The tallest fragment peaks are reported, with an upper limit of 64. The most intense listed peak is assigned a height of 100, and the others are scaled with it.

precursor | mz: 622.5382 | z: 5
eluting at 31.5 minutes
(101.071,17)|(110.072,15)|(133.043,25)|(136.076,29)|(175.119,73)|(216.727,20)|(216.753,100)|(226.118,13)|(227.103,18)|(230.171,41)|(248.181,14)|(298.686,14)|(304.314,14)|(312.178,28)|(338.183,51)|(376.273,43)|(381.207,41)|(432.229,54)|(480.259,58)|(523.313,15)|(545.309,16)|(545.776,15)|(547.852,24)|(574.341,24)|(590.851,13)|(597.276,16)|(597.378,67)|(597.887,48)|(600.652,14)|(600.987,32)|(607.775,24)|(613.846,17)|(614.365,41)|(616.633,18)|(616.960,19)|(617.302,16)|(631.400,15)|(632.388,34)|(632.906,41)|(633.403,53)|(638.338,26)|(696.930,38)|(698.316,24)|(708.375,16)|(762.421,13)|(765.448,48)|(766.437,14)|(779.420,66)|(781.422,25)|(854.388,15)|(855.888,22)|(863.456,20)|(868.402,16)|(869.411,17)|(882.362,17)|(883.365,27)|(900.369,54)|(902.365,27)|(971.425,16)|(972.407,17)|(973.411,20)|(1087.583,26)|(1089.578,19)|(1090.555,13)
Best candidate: [TMT6plex]-VLRPQVTAVAQQNQGEAPEPQDM[Oxidation]K[TMT6plex], 90%
Molecular formula: C127[13C]8H224N36[15N]2O43S | Bonds covered: 8 of 23 | Order not fixed by the main ion series: V1-A8, Q12-E19, P20-Q21
Matched peaks:
mz,ion
376.273,y1
523.313,y2
638.338,y3
863.456,y5
432.229,y5(2+)
547.852,b8(2+)
597.378,b9(2+)
632.906,b10(2+)
696.930,b11(2+)
574.341,y3-CH4SO
101.071,imm Q
230.171,intact tag
633.403,b10(2+) isotope

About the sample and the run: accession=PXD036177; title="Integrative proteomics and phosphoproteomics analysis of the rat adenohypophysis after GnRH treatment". Source organism: Rattus norvegicus. Sample conditions: material: adenohypophysis; multiplexed conditions: negative control and GnRH (gonadorelin) treated. The protease here was trypsin. The mass spectrometer used was Q Exactive HF, with HCD as the fragmentation method.